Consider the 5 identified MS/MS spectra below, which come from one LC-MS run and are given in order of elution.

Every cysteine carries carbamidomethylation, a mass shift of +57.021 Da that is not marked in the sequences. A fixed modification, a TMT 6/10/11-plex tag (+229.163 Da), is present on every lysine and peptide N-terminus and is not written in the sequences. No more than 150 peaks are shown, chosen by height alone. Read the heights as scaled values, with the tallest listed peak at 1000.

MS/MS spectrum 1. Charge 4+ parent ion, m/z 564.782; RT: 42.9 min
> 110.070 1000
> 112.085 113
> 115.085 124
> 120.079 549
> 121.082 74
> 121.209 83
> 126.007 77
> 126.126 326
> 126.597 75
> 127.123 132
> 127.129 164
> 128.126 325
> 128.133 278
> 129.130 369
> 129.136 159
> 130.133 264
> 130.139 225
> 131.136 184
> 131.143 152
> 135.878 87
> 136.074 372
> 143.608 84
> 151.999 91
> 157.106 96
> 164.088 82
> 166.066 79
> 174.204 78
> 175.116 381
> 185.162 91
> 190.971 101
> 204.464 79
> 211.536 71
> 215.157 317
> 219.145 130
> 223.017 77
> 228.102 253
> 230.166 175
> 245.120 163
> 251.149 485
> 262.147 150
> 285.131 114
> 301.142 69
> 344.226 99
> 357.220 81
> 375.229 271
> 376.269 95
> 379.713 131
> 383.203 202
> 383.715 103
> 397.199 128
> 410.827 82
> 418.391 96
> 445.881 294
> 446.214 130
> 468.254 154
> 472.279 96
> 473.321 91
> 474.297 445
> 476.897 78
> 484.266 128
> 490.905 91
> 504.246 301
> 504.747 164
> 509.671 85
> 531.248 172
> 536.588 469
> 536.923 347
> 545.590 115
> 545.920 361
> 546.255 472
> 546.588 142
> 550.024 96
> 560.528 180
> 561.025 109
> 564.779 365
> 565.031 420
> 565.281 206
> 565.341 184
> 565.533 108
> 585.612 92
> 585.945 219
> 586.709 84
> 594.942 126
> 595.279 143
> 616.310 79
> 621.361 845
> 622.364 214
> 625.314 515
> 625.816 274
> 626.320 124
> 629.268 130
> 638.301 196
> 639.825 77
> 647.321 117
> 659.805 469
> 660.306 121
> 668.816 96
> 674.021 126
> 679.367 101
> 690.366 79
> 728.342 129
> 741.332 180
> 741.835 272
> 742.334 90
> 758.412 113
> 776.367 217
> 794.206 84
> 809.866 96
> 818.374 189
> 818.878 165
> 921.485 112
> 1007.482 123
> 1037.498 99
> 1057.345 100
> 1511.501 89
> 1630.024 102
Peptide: RDYEVDGRDYHFVISR
Assignment confidence: 99%
Runners-up: none
Modifications: only the fixed ones; Formula: C97[13C]4H151N28[15N]O30; Backbone bonds with an ion: 10 of 15; Taxon: Mus musculus; Measured neutral mass: 2255.099 Da
Fragment ions: immonium H (110.070); y5 (621.361); immonium F (120.079); y10(2+) (625.314); b2(2+) (251.149); b11(3+) M+1 (546.255); b9-NH3(2+) (659.805); y4 (474.297); p(4+) M+1 (565.031); y1 (175.116); immonium Y (136.074); reporter (129.130); p(4+) (564.779); b11(3+) (545.920); reporter (126.126); reporter (128.126); b6(2+) (504.246); b9(3+) (445.881); reporter (128.133); y10(2+) M+1 (625.816); b10-NH3(2+) M+1 (741.835); y3 (375.229); reporter (130.133); reporter (130.139); y14(3+) (585.945); b4-NH3 (776.367); y5 M+1 (622.364); p(4+) M+2 (565.281); b11(2+) (818.374); reporter (131.136); p-NH3(4+) (560.528); b10-NH3(2+) (741.332); tag ion (230.166); b11(2+) M+1 (818.878); b6(2+) M+1 (504.747); reporter (127.129); y2-NH3 (245.120); reporter (129.136); reporter (131.143); y2 (262.147); b12(3+) M+1 (595.279); b11(3+) M+2 (546.588); reporter (127.123); y6(2+) (379.713); b9(3+) M+1 (446.214); b2-NH3 (484.266); b4(2+) (397.199); b12(3+) (594.942); y10(2+) M+2 (626.320); b6 (1007.482); b9-NH3(2+) M+1 (660.306); b3-NH3 (647.321); int. HF (285.131); immonium R-NH3 (112.085); y6 (758.412); y7 (921.485); p(4+) M+3 (565.533); y1-H2O (157.106); b11-NH3(2+) (809.866); b10-NH3(2+) M+2 (742.334); y3-H2O (357.220); y10-H2O(2+) (616.310); immonium F M+1 (121.082)

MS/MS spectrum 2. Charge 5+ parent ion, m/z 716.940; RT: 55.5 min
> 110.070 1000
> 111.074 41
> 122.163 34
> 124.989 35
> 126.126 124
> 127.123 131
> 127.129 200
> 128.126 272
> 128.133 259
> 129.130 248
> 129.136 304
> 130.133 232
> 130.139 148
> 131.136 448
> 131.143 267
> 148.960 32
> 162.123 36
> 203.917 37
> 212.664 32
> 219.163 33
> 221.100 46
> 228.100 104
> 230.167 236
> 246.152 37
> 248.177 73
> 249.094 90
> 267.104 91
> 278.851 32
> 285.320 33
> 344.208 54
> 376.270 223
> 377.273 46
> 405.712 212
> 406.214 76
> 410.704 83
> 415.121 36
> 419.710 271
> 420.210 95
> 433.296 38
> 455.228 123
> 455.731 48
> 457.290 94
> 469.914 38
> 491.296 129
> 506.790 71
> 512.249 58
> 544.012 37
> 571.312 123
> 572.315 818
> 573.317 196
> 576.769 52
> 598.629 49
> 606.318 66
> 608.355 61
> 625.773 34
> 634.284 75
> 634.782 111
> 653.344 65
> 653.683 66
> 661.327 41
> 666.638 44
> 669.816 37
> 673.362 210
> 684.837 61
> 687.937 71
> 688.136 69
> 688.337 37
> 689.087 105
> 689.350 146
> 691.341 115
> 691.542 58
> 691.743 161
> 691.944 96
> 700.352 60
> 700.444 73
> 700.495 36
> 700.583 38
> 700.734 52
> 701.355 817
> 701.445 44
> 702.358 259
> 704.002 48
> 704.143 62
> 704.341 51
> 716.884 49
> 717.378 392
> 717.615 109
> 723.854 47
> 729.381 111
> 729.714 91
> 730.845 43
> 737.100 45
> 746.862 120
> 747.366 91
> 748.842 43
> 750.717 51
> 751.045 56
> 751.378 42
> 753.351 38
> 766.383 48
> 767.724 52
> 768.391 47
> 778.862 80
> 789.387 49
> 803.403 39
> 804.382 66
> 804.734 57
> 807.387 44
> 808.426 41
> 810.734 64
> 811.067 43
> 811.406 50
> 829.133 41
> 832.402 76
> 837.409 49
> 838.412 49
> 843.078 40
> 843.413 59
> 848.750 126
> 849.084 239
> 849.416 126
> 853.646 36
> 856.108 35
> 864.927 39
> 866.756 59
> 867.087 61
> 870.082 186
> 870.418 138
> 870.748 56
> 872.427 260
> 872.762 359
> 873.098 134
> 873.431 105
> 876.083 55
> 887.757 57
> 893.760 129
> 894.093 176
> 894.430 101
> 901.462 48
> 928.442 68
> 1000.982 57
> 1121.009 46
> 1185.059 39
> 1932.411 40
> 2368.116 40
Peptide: NIDEHANEDVERM(ox)LLGNKCDM(ox)DDK
Assignment confidence: 85%
Runners-up: NIDEHANEDMERMLLGNKCDMDDK - 15%
Modifications: oxidation on M13 and oxidation on M21; Formula: C138[13C]12H245N38[15N]3O53S3; Backbone bonds with an ion: 14 of 23; Taxon: Mus musculus; Measured neutral mass: 3579.664 Da
Fragment ions under the best match: immonium H (110.070); b3 (572.315); b4 (701.355); reporter (131.136); reporter (129.136); reporter (128.126); b5(2+) (419.710); reporter (131.143); reporter (128.133); b4 M+1 (702.358); reporter (129.130); tag ion (230.167); reporter (130.133); y1 (376.270); a4 (673.362); reporter (127.129); b3 M+1 (573.317); reporter (130.139); int. GNKC (689.350); reporter (127.123); y2 (491.296); reporter (126.126); b6(2+) (455.228); y9-CH4SO(2+) (746.862); b9(2+) M+1 (634.782); b5(2+) M+1 (420.210); b2 (457.290); int. EH (267.104); y9-CH4SO(2+) M+1 (747.366); int. EH-H2O (249.094); b5-H2O(2+) (410.704); y9(2+) (778.862); b9(2+) (634.284); y3 (606.318); y5-CH4SO (804.382); p-CH4SO(5+) (704.143); b7(2+) (512.249); b1 (344.208); b8(2+) (576.769); p-CH4SO(5+) M+1 (704.341); b5 (838.412); b6(2+) M+1 (455.731); y1 M+1 (377.273); immonium H M+1 (111.074); y4 (753.351); y2(2+) (246.152); b9-NH3(2+) (625.773)

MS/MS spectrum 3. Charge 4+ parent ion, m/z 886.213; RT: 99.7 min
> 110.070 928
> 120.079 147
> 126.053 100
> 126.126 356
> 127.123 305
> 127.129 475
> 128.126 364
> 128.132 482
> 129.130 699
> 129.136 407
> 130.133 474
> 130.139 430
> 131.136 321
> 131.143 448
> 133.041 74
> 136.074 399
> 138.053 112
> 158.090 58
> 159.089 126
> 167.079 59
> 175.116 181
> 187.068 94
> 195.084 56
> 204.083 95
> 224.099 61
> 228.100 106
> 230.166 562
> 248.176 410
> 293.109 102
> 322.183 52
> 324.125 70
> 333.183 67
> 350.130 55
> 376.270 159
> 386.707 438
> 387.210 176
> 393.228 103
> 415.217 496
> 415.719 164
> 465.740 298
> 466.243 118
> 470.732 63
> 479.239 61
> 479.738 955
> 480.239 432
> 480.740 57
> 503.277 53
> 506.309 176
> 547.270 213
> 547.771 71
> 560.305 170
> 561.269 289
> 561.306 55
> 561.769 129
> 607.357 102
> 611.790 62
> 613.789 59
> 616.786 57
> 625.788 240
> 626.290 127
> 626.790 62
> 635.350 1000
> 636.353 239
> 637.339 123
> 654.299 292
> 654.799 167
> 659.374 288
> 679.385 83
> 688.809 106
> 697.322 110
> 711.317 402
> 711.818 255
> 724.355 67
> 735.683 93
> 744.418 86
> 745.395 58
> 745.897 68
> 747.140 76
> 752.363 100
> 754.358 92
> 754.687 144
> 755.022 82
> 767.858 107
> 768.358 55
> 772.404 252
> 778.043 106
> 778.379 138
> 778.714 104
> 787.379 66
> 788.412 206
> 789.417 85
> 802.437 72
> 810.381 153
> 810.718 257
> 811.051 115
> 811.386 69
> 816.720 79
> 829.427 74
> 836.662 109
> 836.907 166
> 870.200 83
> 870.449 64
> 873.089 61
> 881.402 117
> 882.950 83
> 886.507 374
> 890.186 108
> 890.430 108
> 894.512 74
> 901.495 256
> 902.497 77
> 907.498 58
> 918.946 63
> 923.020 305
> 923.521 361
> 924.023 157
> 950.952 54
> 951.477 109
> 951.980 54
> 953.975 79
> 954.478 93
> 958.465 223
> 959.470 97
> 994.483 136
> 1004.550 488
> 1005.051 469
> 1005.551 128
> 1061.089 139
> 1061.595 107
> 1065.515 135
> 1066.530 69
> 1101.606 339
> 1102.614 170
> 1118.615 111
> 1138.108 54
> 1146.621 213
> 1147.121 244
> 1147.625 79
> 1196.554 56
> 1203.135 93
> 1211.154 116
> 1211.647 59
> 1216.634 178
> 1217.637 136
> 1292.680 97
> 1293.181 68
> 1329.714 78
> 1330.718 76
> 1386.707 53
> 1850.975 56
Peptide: YLEHGEYEGNLYGTKIDSILEVVQTGR
Assignment confidence: 90%
Runners-up: none
Modifications: only the fixed ones; Formula: C153[13C]8H251N37[15N]2O50; Backbone bonds with an ion: 22 of 26; Taxon: Mus musculus; Measured neutral mass: 3540.823 Da
Fragment ions: b3 (635.350); b6(2+) (479.738); immonium H (110.070); reporter (129.130); tag ion (230.166); b5(2+) (415.217); y16(2+) (1004.550); reporter (128.132); reporter (127.129); reporter (130.133); y16(2+) M+1 (1005.051); reporter (131.143); b4(2+) (386.707); b6(2+) M+1 (480.239); reporter (130.139); reporter (129.136); b10(2+) (711.317); immonium Y (136.074); reporter (128.126); y15(2+) M+1 (923.521); reporter (126.126); y10 (1101.606); reporter (131.136); y15(2+) (923.020); reporter (127.123); b9(2+) (654.299); b7(2+) (561.269); y6 (659.374); y8 (901.495); b10(2+) M+1 (711.818); b4 (772.404); y19(2+) M+1 (1147.121); b8(2+) (625.788); b3 M+1 (636.353); b6 (958.465); y19(2+) (1146.621); y7 (788.412); y1 (175.116); y11 (1216.634); b4(2+) M+1 (387.210); b2 (506.309); y10 M+1 (1102.614); y5 (560.305); b9(2+) M+1 (654.799); b5(2+) M+1 (415.719); y15(2+) M+2 (924.023); y17(2+) (1061.089); y11 M+1 (1217.637); b7(2+) M+1 (561.769); y16(2+) M+2 (1005.551); b8(2+) M+1 (626.290); y20(2+) (1211.154); b11(2+) (767.858); y17(2+) M+1 (1061.595); b1 (393.228); int. EY (293.109); a3 (607.357); y21(2+) (1292.680); b6 M+1 (959.470); int. GE (187.068); y7 M+1 (789.417); int. YGTK (679.385); y19(2+) M+2 (1147.625); y12 (1329.714); y8 M+1 (902.497); y12 M+1 (1330.718); b5 (829.427); y14(2+) (894.512); int. EHG (324.125); y21(2+) M+1 (1293.181); y3 (333.183); b6-H2O(2+) (470.732); b8(2+) M+2 (626.790); y20(2+) M+1 (1211.647); y1-NH3 (158.090); b8-H2O(2+) (616.786); b6(2+) M+2 (480.740); int. HG (195.084); int. GEY (350.130); y5 M+1 (561.306); b11(2+) M+1 (768.358); y19-NH3(2+) (1138.108)

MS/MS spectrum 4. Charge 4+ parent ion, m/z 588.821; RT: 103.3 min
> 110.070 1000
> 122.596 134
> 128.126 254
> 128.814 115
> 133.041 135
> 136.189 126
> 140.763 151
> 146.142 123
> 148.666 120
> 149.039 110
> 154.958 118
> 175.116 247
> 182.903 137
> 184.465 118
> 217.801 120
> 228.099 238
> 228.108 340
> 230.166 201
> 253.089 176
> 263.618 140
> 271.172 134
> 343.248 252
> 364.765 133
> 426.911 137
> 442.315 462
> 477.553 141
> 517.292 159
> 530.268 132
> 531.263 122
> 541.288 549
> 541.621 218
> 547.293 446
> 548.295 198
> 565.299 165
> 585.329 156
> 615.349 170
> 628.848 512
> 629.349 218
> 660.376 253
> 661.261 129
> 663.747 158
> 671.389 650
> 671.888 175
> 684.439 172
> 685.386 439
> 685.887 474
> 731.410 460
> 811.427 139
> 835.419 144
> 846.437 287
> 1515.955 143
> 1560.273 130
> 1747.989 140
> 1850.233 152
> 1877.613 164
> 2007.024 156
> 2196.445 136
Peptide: LVIEEAERSIHDALCVIR
Assignment confidence: 99%
Runners-up: none
Modifications: only the fixed ones; Formula: C99[13C]4H175N28[15N]O31S; Backbone bonds with an ion: 11 of 17; Taxon: Mus musculus; Measured neutral mass: 2351.255 Da
Fragment ions: immonium H (110.070); b12(3+) (541.288); b9(2+) (628.848); b10(2+) M+1 (685.887); b2 (442.315); y6 (731.410); y4 (547.293); b10(2+) (685.386); y7 (846.437); reporter (128.126); y5 (660.376); b1 (343.248); y1 (175.116); b12(3+) M+1 (541.621); b9(2+) M+1 (629.349); tag ion (230.166); y4 M+1 (548.295); int. HD (253.089); b4 (684.439); b8(2+) (585.329); b12(2+) (811.427); immonium C(cam) (133.041); y2-NH3 (271.172); y4-NH3 (530.268)

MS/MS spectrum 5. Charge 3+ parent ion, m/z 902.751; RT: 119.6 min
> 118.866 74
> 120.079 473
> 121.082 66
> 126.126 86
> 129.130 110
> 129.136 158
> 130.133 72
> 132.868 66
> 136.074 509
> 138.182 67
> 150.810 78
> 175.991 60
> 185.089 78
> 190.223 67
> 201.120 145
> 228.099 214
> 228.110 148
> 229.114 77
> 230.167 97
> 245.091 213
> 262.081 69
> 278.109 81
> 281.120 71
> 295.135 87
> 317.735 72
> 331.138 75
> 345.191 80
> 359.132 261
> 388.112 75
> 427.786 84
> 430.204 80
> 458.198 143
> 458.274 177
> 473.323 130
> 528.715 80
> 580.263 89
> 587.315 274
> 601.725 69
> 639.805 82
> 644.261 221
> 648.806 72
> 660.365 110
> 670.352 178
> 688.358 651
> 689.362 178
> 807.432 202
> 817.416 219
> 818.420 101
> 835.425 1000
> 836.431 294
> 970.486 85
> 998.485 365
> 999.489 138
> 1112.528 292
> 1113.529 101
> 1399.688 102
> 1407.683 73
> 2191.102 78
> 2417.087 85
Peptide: DIETFYNTTVEEM(ox)PM(ox)NVADLI
Assignment confidence: 90%
Runners-up: none
Modifications: oxidation on M13 and oxidation on M15; Formula: C115[13C]4H185N24[15N]O42S2; Backbone bonds with an ion: 7 of 20; Taxon: Mus musculus; Measured neutral mass: 2705.231 Da
Fragment ions: b5 (835.425); b4 (688.358); immonium Y (136.074); immonium F (120.079); b6 (998.485); b5 M+1 (836.431); b7 (1112.528); b3 (587.315); int. PM(ox)N (359.132); int. PM(ox)NVAD (644.261); b5-H2O (817.416); int. M(ox)P (245.091); a5 (807.432); b4 M+1 (689.362); b4-H2O (670.352); b2 (458.274); reporter (129.136); int. TV (201.120); int. PM(ox)NV (458.198); b6 M+1 (999.489); reporter (129.130); a4 (660.365); b7 M+1 (1113.529); b5-H2O M+1 (818.420); tag ion (230.167); reporter (126.126); a6 (970.486); int. YN (278.109); b1 (345.191); int. VE (229.114); reporter (130.133); int. M(ox)N (262.081); immonium F M+1 (121.082)

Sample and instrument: The biological source of the sample is Mus musculus. Sample details: run type: fraction series; material: striatum; mixed conditions: vehicle + L-dopa and sitagliptin + L-dopa; fraction: fraction 11. The digestion used trypsin. The peptide ions were fragmented by HCD; the mass spectrometer was Orbitrap Exploris 240.